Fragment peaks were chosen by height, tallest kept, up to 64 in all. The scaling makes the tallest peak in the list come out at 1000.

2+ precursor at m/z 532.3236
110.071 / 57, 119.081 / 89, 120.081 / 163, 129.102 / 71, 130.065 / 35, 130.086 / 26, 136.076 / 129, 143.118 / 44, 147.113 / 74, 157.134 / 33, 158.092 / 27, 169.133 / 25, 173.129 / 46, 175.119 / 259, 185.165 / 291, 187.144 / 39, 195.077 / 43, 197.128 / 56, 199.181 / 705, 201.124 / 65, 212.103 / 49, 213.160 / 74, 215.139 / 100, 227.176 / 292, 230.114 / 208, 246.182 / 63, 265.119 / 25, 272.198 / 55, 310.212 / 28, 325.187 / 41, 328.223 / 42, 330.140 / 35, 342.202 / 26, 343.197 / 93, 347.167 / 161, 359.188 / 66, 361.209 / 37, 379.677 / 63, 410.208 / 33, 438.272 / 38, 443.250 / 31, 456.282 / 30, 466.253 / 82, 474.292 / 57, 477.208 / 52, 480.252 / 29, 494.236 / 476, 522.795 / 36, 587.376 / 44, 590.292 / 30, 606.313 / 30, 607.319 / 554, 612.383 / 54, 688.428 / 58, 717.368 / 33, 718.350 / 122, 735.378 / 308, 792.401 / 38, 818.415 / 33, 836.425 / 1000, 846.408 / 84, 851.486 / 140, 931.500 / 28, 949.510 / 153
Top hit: VIYTILDVK
How sure: high, 99%
Competing matches: none found
PTMs: none
Error: +0.1 ppm
Matched intensity: 16%
Backbone bonds with an ion: 7 of 8
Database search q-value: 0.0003
Source protein: DNA primase (dnaG, A0A857DG18)
Protein positions: 209-217
Neutral mass: 1062.633 Da
Peaks accounted for: y1-H2O (129.102); y1-NH3 (130.086); Y immonium (136.076); y1 (147.113); a2 (185.165); b2 (213.160); y2 (246.182); y3-H2O (343.197); y3 (361.209); y4-H2O (456.282); y4 (474.292); y5 (587.376); y6 (688.428); y7 (851.486)
Likely co-fragmented peptide: LLTQLFGDR [z=2] - y1 (175.119); b2 (227.176); b3 (328.223); y3 (347.167); y4 (494.236); y5 (607.319); y6 (735.378); y7 (836.425); y8 (949.510)

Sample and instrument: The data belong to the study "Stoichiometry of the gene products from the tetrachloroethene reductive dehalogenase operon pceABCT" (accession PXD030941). Sampled organism(s): Dehalobacter restrictus. Proteolysis was carried out with trypsin. Instrument used: Orbitrap Exploris 480. Fragmentation used: HCD.